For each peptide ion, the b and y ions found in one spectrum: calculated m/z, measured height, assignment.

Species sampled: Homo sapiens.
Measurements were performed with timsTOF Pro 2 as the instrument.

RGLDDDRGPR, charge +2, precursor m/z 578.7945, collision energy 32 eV
272.172 -- 28 = y2
327.214 -- 30 = b3
329.193 -- 48 = y3
442.241 -- 49 = b4
485.294 -- 51 = y4
557.268 -- 36 = b5
600.321 -- 32 = y5
672.295 -- 100 = b6
715.348 -- 45 = y6
982.470 -- 47 = b9

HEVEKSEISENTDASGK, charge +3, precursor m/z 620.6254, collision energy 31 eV
692.321 -- 55 = y7
749.836 -- 24 = b13 2+
821.364 -- 52 = y8
908.396 -- 29 = y9
1039.505 -- 100 = b9

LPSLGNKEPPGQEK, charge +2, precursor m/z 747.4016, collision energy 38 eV
276.155 -- 22 = y2
298.176 -- 14 = b3
404.214 -- 36 = y3
411.260 -- 16 = b4
461.235 -- 15 = y4
468.282 -- 13 = b5
558.288 -- 42 = y5
582.325 -- 21 = b6
655.341 -- 100 = y6
710.420 -- 39 = b7
784.384 -- 6 = y7
839.462 -- 28 = b8
912.479 -- 6 = y8
1026.521 -- 6 = y9
1033.568 -- 14 = b10
1083.543 -- 13 = y10
1196.627 -- 14 = y11
1218.648 -- 12 = b12
1283.659 -- 13 = y12

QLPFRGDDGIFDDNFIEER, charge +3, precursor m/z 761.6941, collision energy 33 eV
242.150 -- 22 = b2
304.162 -- 35 = y2
339.203 -- 13 = b3
433.204 -- 65 = y3
461.717 -- 30 = y7 2+
493.738 -- 41 = b9 2+
519.230 -- 24 = y8 2+
546.288 -- 66 = y4
550.280 -- 45 = b10 2+
592.765 -- 27 = y9 2+
649.307 -- 39 = y10 2+
677.817 -- 25 = y11 2+
681.328 -- 47 = b12 2+
693.357 -- 39 = y5
699.394 -- 13 = b6
738.841 -- 11 = b13 2+
795.863 -- 48 = b14 2+
807.400 -- 40 = y6
922.427 -- 15 = y7
929.448 -- 29 = b8
986.469 -- 13 = b9
1021.466 -- 100 = y17 2+
1037.453 -- 58 = y8
1099.553 -- 35 = b10
1184.522 -- 61 = y9
1246.621 -- 18 = b11
1361.648 -- 12 = b12

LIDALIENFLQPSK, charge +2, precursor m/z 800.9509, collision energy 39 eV
227.175 -- 28 = b2
331.198 -- 100 = y3
342.202 -- 43 = b3
413.239 -- 81 = b4
459.256 -- 15 = y4
526.324 -- 52 = b5
572.340 -- 33 = y5
639.408 -- 7 = b6
719.409 -- 38 = y6
833.452 -- 72 = y7
882.493 -- 18 = b8
962.494 -- 22 = y8
1029.562 -- 41 = b9
1075.578 -- 34 = y9
1188.662 -- 21 = y10
1259.699 -- 32 = y11
1270.704 -- 21 = b11
1374.726 -- 14 = y12

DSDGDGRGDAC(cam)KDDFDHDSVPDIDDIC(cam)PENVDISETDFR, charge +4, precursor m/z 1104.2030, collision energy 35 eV
322.187 -- 100 = y2
538.262 -- 54 = y4
598.283 -- 17 = y10 2+
711.331 -- 69 = y12 2+
754.337 -- 95 = y6
867.421 -- 51 = y7
982.448 -- 15 = y8
1245.491 -- 77 = b23 2+
1421.654 -- 32 = y12
1497.075 -- 37 = b27 2+
1610.123 -- 58 = b29 2+

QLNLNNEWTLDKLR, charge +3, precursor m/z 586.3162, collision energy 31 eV
416.298 -- 79 = y3
466.272 -- 54 = y7 2+
469.277 -- 52 = b4
531.325 -- 71 = y4
587.814 -- 48 = y9 2+
644.409 -- 42 = y5
644.836 -- 72 = y10 2+
701.378 -- 63 = y11 2+
745.457 -- 100 = y6
758.399 -- 24 = y12 2+
814.941 -- 12 = y13 2+
931.536 -- 43 = y7
1060.579 -- 13 = y8
1288.664 -- 37 = y10

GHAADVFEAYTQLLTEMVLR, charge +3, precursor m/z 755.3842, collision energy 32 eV
266.125 -- 44 = b3
288.203 -- 46 = y2
374.705 -- 79 = y6 2+
387.271 -- 77 = y3
414.188 -- 34 = b8 2+
431.247 -- 64 = y7 2+
449.706 -- 64 = b9 2+
518.312 -- 11 = y4
551.257 -- 52 = b6
581.762 -- 13 = b11 2+
645.791 -- 34 = b12 2+
647.354 -- 100 = y5
698.326 -- 29 = b7
748.402 -- 40 = y6
809.399 -- 89 = b15 2+
827.368 -- 26 = b8
861.486 -- 34 = y7
898.405 -- 33 = b9
974.570 -- 62 = y8
1061.469 -- 56 = b10
1102.629 -- 12 = y9
1203.677 -- 24 = y10
1366.740 -- 30 = y11

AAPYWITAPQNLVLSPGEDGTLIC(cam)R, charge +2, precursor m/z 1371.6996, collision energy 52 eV
403.198 -- 60 = b4
803.409 -- 41 = b7
874.446 -- 43 = b8
1317.647 -- 22 = y12
1416.715 -- 36 = y13
1625.869 -- 100 = b15
1643.842 -- 71 = y15

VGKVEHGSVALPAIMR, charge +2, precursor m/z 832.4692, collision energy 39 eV
285.192 -- 83 = b3
384.261 -- 100 = b4
490.281 -- 86 = y4
513.303 -- 40 = b5
587.333 -- 73 = y5
650.362 -- 72 = b6
700.417 -- 11 = y6
707.383 -- 31 = b7
771.455 -- 32 = y7
794.416 -- 70 = b8
870.523 -- 24 = y8
893.484 -- 27 = b9
957.555 -- 11 = y9
964.521 -- 25 = b10
1014.576 -- 48 = y10
1077.605 -- 12 = b11
1151.635 -- 12 = y11
1245.695 -- 11 = b13
1280.678 -- 45 = y12
1379.746 -- 31 = y13

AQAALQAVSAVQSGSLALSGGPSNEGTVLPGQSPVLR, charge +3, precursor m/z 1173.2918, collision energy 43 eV
288.203 -- 12 = y2
427.248 -- 41 = y8 2+
455.261 -- 92 = b5
483.790 -- 60 = y9 2+
484.324 -- 45 = y4
571.356 -- 59 = y5
583.320 -- 12 = b6
654.357 -- 30 = b7
699.415 -- 26 = y6
733.902 -- 43 = y14 2+
753.425 -- 48 = b8
825.944 -- 43 = y16 2+
840.457 -- 27 = b9
853.489 -- 77 = y8
854.455 -- 29 = y17 2+
911.495 -- 85 = b10
926.482 -- 100 = y19 2+
966.573 -- 51 = y9
1010.563 -- 12 = b11
1065.641 -- 23 = y10
1138.621 -- 46 = b12
1190.627 -- 84 = y25 2+
1223.711 -- 26 = y12
1225.654 -- 28 = b13
1254.656 -- 12 = y26 2+
1282.675 -- 50 = b14
1383.225 -- 35 = y29 2+
1553.828 -- 23 = y15

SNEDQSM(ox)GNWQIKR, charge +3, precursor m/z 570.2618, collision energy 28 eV
416.298 -- 22 = y3
422.743 -- 26 = y6 2+
446.152 -- 27 = b4
451.254 -- 50 = y7 2+
524.771 -- 29 = y8 2+
544.357 -- 47 = y4
568.287 -- 45 = y9 2+
632.317 -- 65 = y10 2+
689.830 -- 63 = y11 2+
754.352 -- 100 = y12 2+
844.479 -- 25 = y6
1048.536 -- 13 = y8